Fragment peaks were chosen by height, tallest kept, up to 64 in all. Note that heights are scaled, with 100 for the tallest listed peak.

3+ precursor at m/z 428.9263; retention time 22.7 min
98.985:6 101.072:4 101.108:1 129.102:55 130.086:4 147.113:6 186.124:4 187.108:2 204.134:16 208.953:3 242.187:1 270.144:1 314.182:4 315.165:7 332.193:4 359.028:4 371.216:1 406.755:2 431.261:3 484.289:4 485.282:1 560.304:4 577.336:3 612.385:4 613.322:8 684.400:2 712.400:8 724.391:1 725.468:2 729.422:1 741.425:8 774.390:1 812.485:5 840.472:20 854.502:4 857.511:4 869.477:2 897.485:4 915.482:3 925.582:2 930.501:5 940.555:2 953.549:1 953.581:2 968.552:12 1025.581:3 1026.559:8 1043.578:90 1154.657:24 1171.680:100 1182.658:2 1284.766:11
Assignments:
y1 +K	147.113
y2 +G	204.134
y3 +Q	332.193
y4 +V	431.261
y5 +E	560.304
y8 +RVD	930.501
y9 +L	1043.578
y10 +K	1171.680
b2 +IK	242.187
b6	725.468
b8 +EV	953.581
y1-H2O	129.102
y1-NH3	130.086
y2-H2O	186.124
y2-NH3	187.108
y3-H2O	314.182
y3-NH3	315.165
y9-H2O	1025.581
y9-NH3	1026.559
y10-NH3	1154.657
y10-H2O²⁺	577.336
a8	925.582
prec	1284.766
internal LRVD	484.289
imm. Q	101.072
imm. K	101.108
Candidate sequences: {"IKLRVDEVQGK": 0.99}
Modified residues: none
Theoretical neutral mass: 1283.7561 Da
Matched intensity: 77%
Bond coverage: 8 of 10
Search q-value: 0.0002
Taxon: Candida albicans
Stretches of unproven order: R4-D6

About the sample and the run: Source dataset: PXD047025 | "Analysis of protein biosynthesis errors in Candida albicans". The biological material was derived from Candida albicans. The study develops mass spectrometry and bioinformatics pipelines to detect low-level amino acid misincorporation across the Candida albicans proteome. It compares a wild-type strain with an engineered strain that misincorporates leucine at high levels at CUG codons. Each lysate was split into 8 gel fractions, and the fractions were reinjected using exclusion lists. Peptides were produced with trypsin as the protease. The experiment used Q Exactive as its mass spectrometer.